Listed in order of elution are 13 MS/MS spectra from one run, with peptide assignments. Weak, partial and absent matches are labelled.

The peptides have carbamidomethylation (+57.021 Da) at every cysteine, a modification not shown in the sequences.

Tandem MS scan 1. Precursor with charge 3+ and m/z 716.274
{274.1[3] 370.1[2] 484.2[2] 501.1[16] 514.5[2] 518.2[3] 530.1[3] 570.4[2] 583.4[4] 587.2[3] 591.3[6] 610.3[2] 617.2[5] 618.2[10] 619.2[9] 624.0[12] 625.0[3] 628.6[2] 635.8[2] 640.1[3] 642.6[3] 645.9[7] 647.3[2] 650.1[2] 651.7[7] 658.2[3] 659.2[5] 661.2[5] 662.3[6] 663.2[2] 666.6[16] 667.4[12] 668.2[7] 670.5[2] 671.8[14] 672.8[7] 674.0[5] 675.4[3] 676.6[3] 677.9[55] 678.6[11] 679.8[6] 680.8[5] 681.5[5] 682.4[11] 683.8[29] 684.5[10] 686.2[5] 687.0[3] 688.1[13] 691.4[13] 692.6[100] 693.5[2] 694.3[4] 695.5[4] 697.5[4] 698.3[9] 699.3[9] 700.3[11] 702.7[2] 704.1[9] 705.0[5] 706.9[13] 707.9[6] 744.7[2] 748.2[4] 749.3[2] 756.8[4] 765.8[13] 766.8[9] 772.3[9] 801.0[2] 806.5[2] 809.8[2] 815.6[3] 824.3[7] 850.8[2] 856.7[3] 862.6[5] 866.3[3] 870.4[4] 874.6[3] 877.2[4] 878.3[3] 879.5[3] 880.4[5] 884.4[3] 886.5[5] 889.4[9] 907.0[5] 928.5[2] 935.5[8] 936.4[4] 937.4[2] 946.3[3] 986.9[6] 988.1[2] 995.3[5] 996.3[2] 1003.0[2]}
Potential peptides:
1) SGPQCSS(+79.97)PTCQEETEDVR - 80%
2) SGPQCSSPT(+79.97)CQEETEDVR - 20%
The peaks do not settle the modification site.
Source protein: Palmdelphin (Palmd, Q9JHU2)
Neutral mass: 2145.800 Da
Assigned peaks (top candidate): 274.1 (y2 +VR); 518.2 (y4 +ED); 682.4 (y11(2+)); 765.8 (y12(2+) +S(+79.97)); 889.4 (y14(2+) +CS); 370.1 (b4); 530.1 (b5 +C); 617.2 (b6 +S); 700.3 (b12(2+)); 884.4 (b9-H3PO4); 691.4 (b12-H2O(2+)); 683.8 (parent-H3PO4(3+))

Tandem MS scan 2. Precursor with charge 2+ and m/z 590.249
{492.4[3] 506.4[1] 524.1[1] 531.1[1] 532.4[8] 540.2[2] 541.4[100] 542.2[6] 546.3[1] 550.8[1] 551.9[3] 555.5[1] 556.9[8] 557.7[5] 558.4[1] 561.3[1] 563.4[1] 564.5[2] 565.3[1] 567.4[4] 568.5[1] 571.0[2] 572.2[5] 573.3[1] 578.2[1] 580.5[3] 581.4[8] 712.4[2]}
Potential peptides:
1) S(+79.97)RSGSIIGS(+79.97)R - 40%
2) SRS(+79.97)GSIIGS(+79.97)R - 20%
3) S(+79.97)RSGS(+79.97)IIGSR - 10%
4) SRSGS(+79.97)IIGS(+79.97)R - 5%
The peaks do not settle the modification site.
Neutral mass: 1178.483 Da
Assigned peaks (top candidate): 541.4 (parent-H3PO4(2+)); 581.4 (parent-H2O(2+))

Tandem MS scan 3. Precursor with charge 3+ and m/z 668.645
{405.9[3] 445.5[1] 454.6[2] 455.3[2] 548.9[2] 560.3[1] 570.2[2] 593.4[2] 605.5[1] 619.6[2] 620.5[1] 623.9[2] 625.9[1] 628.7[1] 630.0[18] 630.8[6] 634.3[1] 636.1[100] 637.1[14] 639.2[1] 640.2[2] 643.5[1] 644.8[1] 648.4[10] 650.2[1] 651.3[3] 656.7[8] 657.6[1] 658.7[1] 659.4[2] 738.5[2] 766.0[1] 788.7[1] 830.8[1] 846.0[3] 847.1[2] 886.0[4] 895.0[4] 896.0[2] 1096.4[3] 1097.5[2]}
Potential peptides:
1) SKEEQELHDIHS(+79.97)TRSK - 60%
2) SKEEQELHDIHST(+79.97)RSK - 25%
3) SKEEQELHDIHSTRS(+79.97)K - 10%
The peaks do not settle the modification site.
Source protein: Neuronal membrane glycoprotein M6-a (Gpm6a, P35802)
Neutral mass: 2002.913 Da
Assigned peaks (top candidate): 895.0 (y14(2+)); 1096.4 (b9); 405.9 (y7-H3PO4(2+)); 846.0 (y14-H3PO4(2+)); 636.1 (parent-H3PO4(3+)); 1097.5 (b9 13C)

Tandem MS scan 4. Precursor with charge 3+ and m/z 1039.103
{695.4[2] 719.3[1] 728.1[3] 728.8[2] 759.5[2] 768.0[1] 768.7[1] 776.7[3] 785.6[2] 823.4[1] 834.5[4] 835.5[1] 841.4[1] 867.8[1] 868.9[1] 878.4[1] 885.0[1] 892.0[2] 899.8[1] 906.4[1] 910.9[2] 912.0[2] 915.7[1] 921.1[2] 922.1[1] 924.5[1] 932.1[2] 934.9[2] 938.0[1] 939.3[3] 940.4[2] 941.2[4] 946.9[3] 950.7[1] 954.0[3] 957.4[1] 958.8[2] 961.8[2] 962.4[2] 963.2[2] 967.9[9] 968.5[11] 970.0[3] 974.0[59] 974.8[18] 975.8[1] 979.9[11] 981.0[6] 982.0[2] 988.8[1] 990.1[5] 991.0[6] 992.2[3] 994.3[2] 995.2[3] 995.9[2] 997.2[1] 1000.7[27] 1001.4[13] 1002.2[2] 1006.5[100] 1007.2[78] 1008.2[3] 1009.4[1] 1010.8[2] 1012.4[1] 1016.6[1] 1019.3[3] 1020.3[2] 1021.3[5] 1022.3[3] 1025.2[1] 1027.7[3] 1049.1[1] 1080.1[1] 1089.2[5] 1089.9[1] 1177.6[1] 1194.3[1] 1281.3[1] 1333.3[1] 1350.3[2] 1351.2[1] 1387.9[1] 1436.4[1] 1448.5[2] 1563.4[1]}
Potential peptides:
1) WT(+79.97)EGGGHSREGVDDQESLRPSNQQAS(+79.97)K - 40%
2) WT(+79.97)EGGGHSREGVDDQESLRPS(+79.97)NQQASK - 20%
3) WTEGGGHS(+79.97)REGVDDQESLRPSNQQAS(+79.97)K - 20%
4) WTEGGGHS(+79.97)REGVDDQESLRPS(+79.97)NQQASK - 10%
The peaks do not settle the modification site.
Source protein: Secretogranin-1 (Chgb, P16014)
Neutral mass: 3114.287 Da
Assigned peaks (top candidate): 939.3 (y8); 834.5 (y14(2+)); 892.0 (y15(2+) +D); 970.0 (y17(2+) +GV); 1010.8 (b18(2+)); 728.1 (y13-H3PO4(2+)); 785.6 (y14-H3PO4(2+)); 921.1 (y17-H3PO4(2+)); 962.4 (b18-H3PO4(2+)); 1006.5 (parent-H3PO4(3+)); 940.4 (y8 13C)

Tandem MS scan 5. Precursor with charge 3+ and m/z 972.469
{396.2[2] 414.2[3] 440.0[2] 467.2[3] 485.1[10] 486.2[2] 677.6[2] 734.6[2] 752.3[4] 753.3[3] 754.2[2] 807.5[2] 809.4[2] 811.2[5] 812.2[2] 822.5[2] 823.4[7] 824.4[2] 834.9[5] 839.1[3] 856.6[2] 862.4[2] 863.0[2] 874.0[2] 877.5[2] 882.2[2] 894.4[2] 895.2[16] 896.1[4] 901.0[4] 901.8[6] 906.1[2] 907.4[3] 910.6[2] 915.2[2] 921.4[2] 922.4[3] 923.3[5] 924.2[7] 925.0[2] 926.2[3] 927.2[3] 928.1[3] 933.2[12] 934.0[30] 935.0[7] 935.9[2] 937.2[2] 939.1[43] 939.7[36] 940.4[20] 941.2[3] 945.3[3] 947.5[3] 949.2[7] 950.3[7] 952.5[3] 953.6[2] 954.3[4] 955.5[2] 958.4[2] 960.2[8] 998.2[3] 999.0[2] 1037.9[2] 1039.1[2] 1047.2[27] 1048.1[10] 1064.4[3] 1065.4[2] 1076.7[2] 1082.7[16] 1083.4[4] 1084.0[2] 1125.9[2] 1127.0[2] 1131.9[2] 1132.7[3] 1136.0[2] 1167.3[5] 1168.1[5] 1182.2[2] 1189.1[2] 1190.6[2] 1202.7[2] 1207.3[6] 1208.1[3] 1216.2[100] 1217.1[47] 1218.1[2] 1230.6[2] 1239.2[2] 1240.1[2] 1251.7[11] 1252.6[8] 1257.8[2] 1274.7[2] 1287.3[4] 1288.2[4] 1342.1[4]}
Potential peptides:
1) AEAAAAPAVAPGPAQPGHVSPTPATTS(+79.97)PGEK - 40%
2) AEAAAAPAVAPGPAQPGHVS(+79.97)PTPATTSPGEK - 30%
3) AEAAAAPAVAPGPAQPGHVSPT(+79.97)PATTSPGEK - 5%
4) AEAAAAPAVAPGPAQPGHVSPTPATT(+79.97)SPGEK - 5%
The peaks do not settle the modification site.
Source protein: Numb-like protein (Numbl, O08919)
Neutral mass: 2914.385 Da
Assigned peaks (top candidate): 1047.2 (y21(2+)); 1082.7 (y22(2+) +A); 1216.2 (y25(2+) +PAV); 1251.7 (y26(2+) +A); 1287.3 (y27(2+) +A); 414.2 (b5); 485.1 (b6 +A); 752.3 (b9 +PAV); 823.4 (b10 +A); 467.2 (b6-H2O); 939.7 (parent-H3PO4(3+)); 486.2 (b6 13C); 824.4 (b10 13C)

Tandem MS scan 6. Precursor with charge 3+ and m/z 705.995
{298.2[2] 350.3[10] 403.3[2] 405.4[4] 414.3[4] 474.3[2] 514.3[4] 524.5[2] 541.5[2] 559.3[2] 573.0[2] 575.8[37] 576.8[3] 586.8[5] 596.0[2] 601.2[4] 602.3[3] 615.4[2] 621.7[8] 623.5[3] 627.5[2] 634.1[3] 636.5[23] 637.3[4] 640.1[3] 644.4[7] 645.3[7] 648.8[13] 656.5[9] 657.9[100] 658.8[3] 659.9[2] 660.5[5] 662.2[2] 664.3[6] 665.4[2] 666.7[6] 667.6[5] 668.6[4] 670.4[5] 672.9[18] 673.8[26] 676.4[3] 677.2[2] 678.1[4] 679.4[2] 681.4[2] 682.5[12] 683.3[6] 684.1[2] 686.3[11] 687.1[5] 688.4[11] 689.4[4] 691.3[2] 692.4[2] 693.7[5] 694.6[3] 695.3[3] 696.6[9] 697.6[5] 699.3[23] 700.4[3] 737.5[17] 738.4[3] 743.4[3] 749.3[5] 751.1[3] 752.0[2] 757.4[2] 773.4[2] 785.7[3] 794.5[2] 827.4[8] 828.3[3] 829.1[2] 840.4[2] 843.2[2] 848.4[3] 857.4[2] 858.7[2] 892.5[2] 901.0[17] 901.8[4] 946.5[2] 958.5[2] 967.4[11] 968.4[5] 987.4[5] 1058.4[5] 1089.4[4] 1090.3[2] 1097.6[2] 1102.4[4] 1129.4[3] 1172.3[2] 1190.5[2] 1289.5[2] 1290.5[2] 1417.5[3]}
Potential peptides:
1) DSLPSDS(+79.97)PPITVQPQANNR - 60%
2) DSLPS(+79.97)DSPPITVQPQANNR - 30%
3) DS(+79.97)LPSDSPPITVQPQANNR - 10%
The peaks do not settle the modification site.
Source protein: Late secretory pathway protein AVL9 homolog (Avl9, Q80U56)
Neutral mass: 2114.963 Da
Assigned peaks (top candidate): 403.3 (y3 +NNR); 474.3 (y4 +A); 699.3 (y6 +PQ); 350.3 (y6(2+)); 827.4 (y7 +Q); 514.3 (y9(2+) +TV); 901.0 (y16(2+)); 1089.4 (b10); 1190.5 (b11 +T); 1289.5 (b12 +V); 682.5 (y6-NH3); 298.2 (b3-H2O); 636.5 (b12-H2O(2+)); 683.3 (y6-NH3 13C); 700.4 (y6 13C); 828.3 (y7 13C); 1090.3 (b10 13C); 1290.5 (b12 13C)

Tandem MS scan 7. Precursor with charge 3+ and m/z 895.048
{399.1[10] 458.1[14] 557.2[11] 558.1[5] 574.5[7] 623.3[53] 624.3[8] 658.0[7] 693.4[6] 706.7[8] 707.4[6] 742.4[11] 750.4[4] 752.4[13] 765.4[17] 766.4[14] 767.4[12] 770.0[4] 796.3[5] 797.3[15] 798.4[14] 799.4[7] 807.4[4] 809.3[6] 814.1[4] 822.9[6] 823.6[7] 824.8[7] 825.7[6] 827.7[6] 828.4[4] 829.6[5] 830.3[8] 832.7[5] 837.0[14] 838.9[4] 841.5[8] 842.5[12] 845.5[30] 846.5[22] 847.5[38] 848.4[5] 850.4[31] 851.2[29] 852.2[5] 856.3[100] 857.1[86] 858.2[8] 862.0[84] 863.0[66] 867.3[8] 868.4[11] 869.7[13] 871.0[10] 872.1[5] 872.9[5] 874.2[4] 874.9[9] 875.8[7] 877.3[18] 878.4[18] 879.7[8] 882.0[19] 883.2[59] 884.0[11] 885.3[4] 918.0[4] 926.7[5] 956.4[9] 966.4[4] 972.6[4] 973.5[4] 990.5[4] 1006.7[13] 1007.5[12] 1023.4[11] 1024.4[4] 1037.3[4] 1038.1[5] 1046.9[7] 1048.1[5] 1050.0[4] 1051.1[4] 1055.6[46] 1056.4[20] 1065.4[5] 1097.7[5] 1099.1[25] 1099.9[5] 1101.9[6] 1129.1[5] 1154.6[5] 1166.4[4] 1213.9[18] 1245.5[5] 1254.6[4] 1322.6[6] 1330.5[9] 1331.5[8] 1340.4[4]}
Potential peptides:
1) QETQSPTMSPLAS(+79.97)PPSS(+79.97)PPHYQR - 70%
2) QETQSPTMSPLAS(+79.97)PPS(+79.97)SPPHYQR - 25%
The peaks do not settle the modification site.
Source protein: RalBP1-associated Eps domain-containing protein 2 (Reps2, Q80XA6)
Neutral mass: 2682.122 Da
Assigned peaks (top candidate): 797.3 (y6); 1245.5 (y10); 623.3 (y10(2+)); 706.7 (y11(2+) +S(+79.97)); 742.4 (y12(2+) +A); 847.5 (y14(2+) +PL); 956.4 (y16(2+) +MS); 1055.6 (y18(2+) +PT); 1099.1 (y19(2+) +S); 1213.9 (y21(2+) +TQ); 990.5 (b9); 658.0 (y11-H3PO4(2+)); 693.4 (y12-H3PO4(2+)); 882.0 (y15-H2O(2+)); 1050.0 (y19-H3PO4(2+)); 557.2 (b5-NH3); 1006.7 (y18-H3PO4(2+) or y17(2+)); 862.0 (parent-H3PO4(3+)); 558.1 (b5-NH3 13C)

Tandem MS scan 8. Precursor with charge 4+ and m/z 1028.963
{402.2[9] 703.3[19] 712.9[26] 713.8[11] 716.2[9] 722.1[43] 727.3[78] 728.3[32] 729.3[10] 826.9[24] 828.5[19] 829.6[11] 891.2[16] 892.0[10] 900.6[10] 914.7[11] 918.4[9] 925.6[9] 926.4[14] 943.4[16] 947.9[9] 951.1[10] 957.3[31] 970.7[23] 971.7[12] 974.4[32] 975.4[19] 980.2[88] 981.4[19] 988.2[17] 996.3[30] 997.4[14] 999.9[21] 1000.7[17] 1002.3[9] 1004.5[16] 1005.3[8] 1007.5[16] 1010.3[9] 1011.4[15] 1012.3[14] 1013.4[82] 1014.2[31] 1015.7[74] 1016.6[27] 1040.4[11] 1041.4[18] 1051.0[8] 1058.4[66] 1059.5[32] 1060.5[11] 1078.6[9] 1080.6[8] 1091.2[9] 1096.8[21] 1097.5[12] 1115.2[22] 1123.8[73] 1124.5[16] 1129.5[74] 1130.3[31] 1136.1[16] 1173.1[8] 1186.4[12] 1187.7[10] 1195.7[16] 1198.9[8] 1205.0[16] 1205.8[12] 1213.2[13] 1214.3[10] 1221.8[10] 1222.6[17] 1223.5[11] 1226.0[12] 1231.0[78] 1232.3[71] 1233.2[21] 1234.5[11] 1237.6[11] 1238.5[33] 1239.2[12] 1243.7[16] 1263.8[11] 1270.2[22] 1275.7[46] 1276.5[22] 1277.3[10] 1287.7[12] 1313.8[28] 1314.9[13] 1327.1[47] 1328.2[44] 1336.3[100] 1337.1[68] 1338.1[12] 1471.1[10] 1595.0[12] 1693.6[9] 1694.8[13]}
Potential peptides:
1) ESES(+79.97)EAKLDGETASDSESRAETAPLPTSVDDTPEVLNR - 30%
2) ES(+79.97)ESEAKLDGETASDSESRAETAPLPTSVDDTPEVLNR - 30%
3) ESESEAKLDGETAS(+79.97)DSESRAETAPLPTSVDDTPEVLNR - 15%
4) ESESEAKLDGETASDS(+79.97)ESRAETAPLPTSVDDTPEVLNR - 15%
The peaks do not settle the modification site.
Source protein: Phosphatidate cytidylyltransferase 2 (Cds2, Q99L43)
Neutral mass: 4111.823 Da
Assigned peaks (top candidate): 402.2 (y3 +LNR); 727.3 (y6 +PEV); 828.5 (y7 +T); 943.4 (y8 +D); 1058.4 (y9 +D); 1013.4 (y19(2+)); 1091.2 (y20(2+) +R); 1015.7 (y29(3+)); 1080.6 (b20(2+)); 1195.7 (b22(2+) +ET); 1231.0 (b23(2+) +A); 1336.3 (b25(2+) +PL); 957.3 (b27(3+) +PT); 1275.7 (b36(3+)); 1237.6 (b11-H2O); 1136.1 (b21-H2O(2+)); 1327.1 (b25-H2O(2+)); 926.4 (y8-NH3 or a8); 1129.5 (b32(3+) or b33-H3PO4(3+)); 1693.6 (b32(2+) or b33-H3PO4(2+)); 728.3 (y6 13C); 829.6 (y7 13C); 1059.5 (y9 13C)

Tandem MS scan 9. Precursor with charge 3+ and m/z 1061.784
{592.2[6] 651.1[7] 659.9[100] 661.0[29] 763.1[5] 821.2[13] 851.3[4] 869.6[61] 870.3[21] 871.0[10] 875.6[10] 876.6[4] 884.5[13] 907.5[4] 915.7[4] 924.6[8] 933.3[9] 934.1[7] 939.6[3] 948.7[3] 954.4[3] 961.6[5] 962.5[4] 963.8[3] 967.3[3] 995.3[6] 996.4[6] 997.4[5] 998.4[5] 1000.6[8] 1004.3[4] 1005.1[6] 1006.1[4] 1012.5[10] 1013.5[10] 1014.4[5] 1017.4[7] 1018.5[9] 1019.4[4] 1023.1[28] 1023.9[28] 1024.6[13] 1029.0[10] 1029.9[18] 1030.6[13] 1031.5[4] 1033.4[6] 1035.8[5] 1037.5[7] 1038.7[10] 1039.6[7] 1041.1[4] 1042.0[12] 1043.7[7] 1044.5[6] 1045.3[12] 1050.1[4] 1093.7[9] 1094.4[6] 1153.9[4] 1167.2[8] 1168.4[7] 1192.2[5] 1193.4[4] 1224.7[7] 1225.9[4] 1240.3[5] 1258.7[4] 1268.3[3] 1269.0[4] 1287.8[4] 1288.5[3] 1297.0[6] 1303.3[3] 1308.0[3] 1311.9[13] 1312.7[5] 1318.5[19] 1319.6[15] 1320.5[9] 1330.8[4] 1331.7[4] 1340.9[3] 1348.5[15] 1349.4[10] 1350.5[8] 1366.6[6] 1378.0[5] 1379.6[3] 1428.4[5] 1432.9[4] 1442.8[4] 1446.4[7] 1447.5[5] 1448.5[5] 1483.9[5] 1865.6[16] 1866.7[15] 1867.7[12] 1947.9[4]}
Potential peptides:
1) SLTEMSSDFGHSS(+79.97)PPPQPPSMNSLSSENR - 75%
2) SLTEMSSDFGHS(+79.97)SPPPQPPSMNSLSSENR - 25%
The peaks do not settle the modification site.
Source protein: Ubiquitin carboxyl-terminal hydrolase CYLD (Cyld, Q80TQ2)
Neutral mass: 3182.330 Da
Assigned peaks (top candidate): 592.2 (y5); 1318.5 (y12); 659.9 (y12(2+)); 996.4 (y18(2+)); 1093.7 (y20(2+) +GH); 1167.2 (y21(2+) +F); 1224.7 (y22(2+) +D); 1311.9 (y24(2+) +SS); 851.3 (b8); 1865.6 (b17); 1030.6 (b19(2+) +PP); 1348.5 (b13-H3PO4); 884.5 (b17-H3PO4(2+)); 821.2 (y15(2+) or b15(2+)); 869.6 (y16(2+) or b16(2+)); 933.3 (b17(2+) or b18-H3PO4(2+)); 1029.0 (parent-H3PO4(3+)); 1319.6 (y12 13C); 1349.4 (b13-H3PO4 13C); 1866.7 (b17 13C)

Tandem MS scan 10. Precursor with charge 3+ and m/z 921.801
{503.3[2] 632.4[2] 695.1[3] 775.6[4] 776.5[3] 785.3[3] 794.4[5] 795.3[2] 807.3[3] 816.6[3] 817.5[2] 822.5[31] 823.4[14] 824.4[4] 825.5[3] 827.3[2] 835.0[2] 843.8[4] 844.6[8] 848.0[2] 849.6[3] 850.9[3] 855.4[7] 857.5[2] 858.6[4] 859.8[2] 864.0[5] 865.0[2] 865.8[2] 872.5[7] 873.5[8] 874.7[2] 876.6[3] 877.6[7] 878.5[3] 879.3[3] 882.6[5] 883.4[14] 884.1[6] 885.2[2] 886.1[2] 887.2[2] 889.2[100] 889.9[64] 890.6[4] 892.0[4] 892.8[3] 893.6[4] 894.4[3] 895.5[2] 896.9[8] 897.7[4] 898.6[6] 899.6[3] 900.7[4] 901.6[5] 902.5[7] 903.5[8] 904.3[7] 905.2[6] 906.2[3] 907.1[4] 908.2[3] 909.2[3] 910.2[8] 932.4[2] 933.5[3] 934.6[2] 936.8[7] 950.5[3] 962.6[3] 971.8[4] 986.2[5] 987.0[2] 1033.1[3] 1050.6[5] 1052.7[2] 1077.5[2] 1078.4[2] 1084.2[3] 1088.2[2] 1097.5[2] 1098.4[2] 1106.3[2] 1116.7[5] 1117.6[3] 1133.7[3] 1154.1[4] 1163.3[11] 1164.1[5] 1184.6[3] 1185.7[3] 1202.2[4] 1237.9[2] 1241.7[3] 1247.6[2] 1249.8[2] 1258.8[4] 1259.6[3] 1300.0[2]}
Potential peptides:
1) LSAS(+79.97)PQEVGKPYLESFQPNLHITK - 70%
2) LS(+79.97)ASPQEVGKPYLESFQPNLHITK - 30%
The peaks do not settle the modification site.
Source protein: Reticulon-4 (Rtn4, Q99P72)
Neutral mass: 2762.381 Da
Assigned peaks (top candidate): 822.5 (y7); 950.5 (y8 +Q); 1184.6 (y10 +SF); 1163.3 (y20(2+)); 1077.5 (b10); 873.5 (b23(3+)); 794.4 (b8-H3PO4); 858.6 (b16-H3PO4(2+)); 889.2 (parent-H3PO4(3+)); 795.3 (b8-H3PO4 13C); 823.4 (y7 13C); 1185.7 (y10 13C)

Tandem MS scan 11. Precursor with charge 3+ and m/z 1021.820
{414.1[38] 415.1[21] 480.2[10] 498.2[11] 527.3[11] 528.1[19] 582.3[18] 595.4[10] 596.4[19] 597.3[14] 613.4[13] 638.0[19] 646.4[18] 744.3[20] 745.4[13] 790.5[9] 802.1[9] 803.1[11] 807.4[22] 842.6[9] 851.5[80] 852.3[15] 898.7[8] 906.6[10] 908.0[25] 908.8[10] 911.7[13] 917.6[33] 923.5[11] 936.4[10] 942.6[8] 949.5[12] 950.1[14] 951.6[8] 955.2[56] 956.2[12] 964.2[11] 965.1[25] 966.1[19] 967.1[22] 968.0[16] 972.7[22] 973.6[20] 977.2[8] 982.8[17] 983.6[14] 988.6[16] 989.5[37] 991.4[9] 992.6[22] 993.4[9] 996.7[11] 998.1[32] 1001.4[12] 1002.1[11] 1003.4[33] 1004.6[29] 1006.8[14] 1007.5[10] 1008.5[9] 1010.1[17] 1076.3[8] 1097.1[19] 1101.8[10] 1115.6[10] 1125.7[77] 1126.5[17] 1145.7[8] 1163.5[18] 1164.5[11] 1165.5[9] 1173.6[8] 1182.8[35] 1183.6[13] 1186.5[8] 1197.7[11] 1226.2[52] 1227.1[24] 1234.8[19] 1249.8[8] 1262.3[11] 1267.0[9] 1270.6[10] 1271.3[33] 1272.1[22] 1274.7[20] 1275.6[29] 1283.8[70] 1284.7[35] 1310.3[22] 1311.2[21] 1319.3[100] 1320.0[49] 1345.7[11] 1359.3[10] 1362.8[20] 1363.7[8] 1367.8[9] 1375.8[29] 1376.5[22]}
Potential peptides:
1) SLLLADSNGYTNLPDVVQPSHS(+79.97)PTENSK - 60%
2) SLLLADSNGYTNLPDVVQPSHSPTENS(+79.97)K - 20%
3) SLLLADSNGYTNLPDVVQPSHSPT(+79.97)ENSK - 10%
4) SLLLADSNGYTNLPDVVQPS(+79.97)HSPTENSK - 5%
The peaks do not settle the modification site.
Source protein: Misshapen-like kinase 1 (Mink1, Q9JM52)
Neutral mass: 3062.438 Da
Assigned peaks (top candidate): 1163.5 (y10); 803.1 (y14(2+)); 851.5 (y15(2+) +P); 908.0 (y16(2+) +L); 965.1 (y17(2+) +N); 1097.1 (y19(2+) +YT); 1125.7 (y20(2+) +G); 1182.8 (y21(2+) +N); 1226.2 (y22(2+) +S); 1283.8 (y23(2+) +D); 1319.3 (y24(2+) +A); 1375.8 (y25(2+) +L); 917.6 (y25(3+)); 955.2 (y26(3+) +L); 498.2 (b5); 613.4 (b6 +D); 1362.8 (b13); 744.3 (y7-H3PO4); 1173.6 (y21-H2O(2+)); 1345.7 (b13-NH3); 1234.8 (y23-H3PO4(2+) or b23-H2O(2+)); 989.5 (parent-H3PO4(3+)); 1164.5 (y10 13C); 1363.7 (b13 13C)

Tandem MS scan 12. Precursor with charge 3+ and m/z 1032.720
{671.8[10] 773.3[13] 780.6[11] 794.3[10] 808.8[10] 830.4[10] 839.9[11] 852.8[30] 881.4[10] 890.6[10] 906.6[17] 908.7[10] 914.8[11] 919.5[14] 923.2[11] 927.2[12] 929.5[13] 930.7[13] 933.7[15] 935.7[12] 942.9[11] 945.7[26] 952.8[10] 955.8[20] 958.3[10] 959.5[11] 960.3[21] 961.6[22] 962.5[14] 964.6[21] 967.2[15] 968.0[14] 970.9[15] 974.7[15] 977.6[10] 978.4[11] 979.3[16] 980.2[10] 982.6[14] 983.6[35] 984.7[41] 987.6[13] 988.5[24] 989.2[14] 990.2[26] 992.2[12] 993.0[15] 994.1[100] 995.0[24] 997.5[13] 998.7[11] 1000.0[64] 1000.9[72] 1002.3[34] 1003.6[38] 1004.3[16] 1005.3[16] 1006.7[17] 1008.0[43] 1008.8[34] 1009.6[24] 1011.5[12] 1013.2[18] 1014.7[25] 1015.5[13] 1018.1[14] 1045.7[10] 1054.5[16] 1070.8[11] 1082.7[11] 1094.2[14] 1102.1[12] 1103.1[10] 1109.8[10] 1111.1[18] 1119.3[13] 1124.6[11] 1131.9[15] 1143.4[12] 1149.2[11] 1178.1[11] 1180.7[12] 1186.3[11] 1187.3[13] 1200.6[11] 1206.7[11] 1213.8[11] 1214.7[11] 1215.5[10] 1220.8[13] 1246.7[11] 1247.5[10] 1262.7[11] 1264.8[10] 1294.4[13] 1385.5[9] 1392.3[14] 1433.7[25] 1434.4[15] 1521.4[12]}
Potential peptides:
1) GHLTSLQDAMCETMEGQLSS(+79.97)DPDS(+79.97)DPD - 50%
2) GHLTSLQDAMCETMEGQLS(+79.97)SDPDS(+79.97)DPD - 25%
3) GHLTSLQDAMCETMEGQLS(+79.97)S(+79.97)DPDSDPD - 10%
The peaks do not settle the modification site.
Source protein: Chaperone Ric-8A (Ric8a, Q3TIR3)
Neutral mass: 3095.138 Da
Assigned peaks (top candidate): 1094.2 (y9); 1392.3 (y12 +GQL); 1521.4 (y13 +E); 1054.5 (b10); 852.8 (b15(2+)); 881.4 (b16(2+) +G); 1002.3 (b18(2+) +QL); 1045.7 (b19(2+) +S); 1294.4 (y12-H3PO4); 1000.0 (parent-H3PO4(3+))

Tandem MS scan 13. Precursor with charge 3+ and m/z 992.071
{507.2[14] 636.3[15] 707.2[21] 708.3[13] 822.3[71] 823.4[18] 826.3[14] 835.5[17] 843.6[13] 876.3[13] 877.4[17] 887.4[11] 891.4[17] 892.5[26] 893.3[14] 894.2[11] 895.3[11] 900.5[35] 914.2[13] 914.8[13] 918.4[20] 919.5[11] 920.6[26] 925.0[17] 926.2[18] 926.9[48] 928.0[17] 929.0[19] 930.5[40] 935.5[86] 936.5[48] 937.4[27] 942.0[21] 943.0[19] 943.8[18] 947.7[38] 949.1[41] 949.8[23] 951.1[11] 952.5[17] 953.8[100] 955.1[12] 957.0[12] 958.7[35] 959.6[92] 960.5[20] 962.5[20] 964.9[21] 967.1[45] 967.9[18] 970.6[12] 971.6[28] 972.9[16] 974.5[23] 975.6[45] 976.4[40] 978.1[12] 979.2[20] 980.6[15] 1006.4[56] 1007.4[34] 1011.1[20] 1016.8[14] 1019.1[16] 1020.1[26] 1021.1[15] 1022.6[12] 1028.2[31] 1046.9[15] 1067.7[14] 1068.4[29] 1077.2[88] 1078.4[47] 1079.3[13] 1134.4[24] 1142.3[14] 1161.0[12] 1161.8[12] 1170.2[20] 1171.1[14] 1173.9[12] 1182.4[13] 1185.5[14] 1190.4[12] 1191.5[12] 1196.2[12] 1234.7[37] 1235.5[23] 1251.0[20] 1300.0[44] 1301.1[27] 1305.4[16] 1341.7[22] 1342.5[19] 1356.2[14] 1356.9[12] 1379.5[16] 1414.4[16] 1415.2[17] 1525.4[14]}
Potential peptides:
1) SEPSS(+79.97)PDHGSS(+79.97)AIEQDLAALDAEMTQK - 30%
2) SEPSS(+79.97)PDHGS(+79.97)SAIEQDLAALDAEMTQK - 25%
3) SEPS(+79.97)S(+79.97)PDHGSSAIEQDLAALDAEMTQK - 10%
4) SEPS(+79.97)SPDHGSS(+79.97)AIEQDLAALDAEMTQK - 10%
The peaks do not settle the modification site.
Neutral mass: 2973.191 Da
Assigned peaks (top candidate): 507.2 (y4); 636.3 (y5 +E); 707.2 (y6 +A); 822.3 (y7 +D); 935.5 (y8 +L); 1006.4 (y9 +A); 1190.4 (y11 +LA); 1305.4 (y12 +D); 1379.5 (y25(2+)); 835.5 (b15(2+)); 1134.4 (b21(2+)); 1170.2 (b22(2+) +A); 1234.7 (b23(2+) +E); 1300.0 (b24(2+) +M); 1414.4 (b26(2+) +TQ); 918.4 (y8-NH3); 876.3 (b9-H3PO4); 900.5 (b17-H3PO4(2+)); 1028.2 (b20-H3PO4(2+)); 1185.5 (b23-H3PO4(2+)); 1251.0 (b24-H3PO4(2+)); 1077.2 (b20(2+) or y10); 959.6 (parent-H3PO4(3+)); 823.4 (y7 13C); 919.5 (y8-NH3 13C); 936.5 (y8 13C); 1007.4 (y9 13C)

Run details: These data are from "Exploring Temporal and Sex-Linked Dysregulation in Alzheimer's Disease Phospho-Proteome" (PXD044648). The sample was sourced from Mus musculus. Hippocampus lysed in 2% SDS with protease/phosphatase inhibitors, FASP digestion with LysC/trypsin, C18 desalting, TiO2 phosphopeptide enrichment; 300 ng injected, randomized; NanoAcquity UPLC with Orbitrap Elite LC-MS/MS. Recorded for this sample: material: hippocampus; time: 9 months of age; extract: TiO2-enriched phosphopeptides. The digest was prepared with trypsin. Instrument and fragmentation method: LTQ Orbitrap Elite, CID. Fragments were measured at unit resolution, so match them within 0.5 m/z.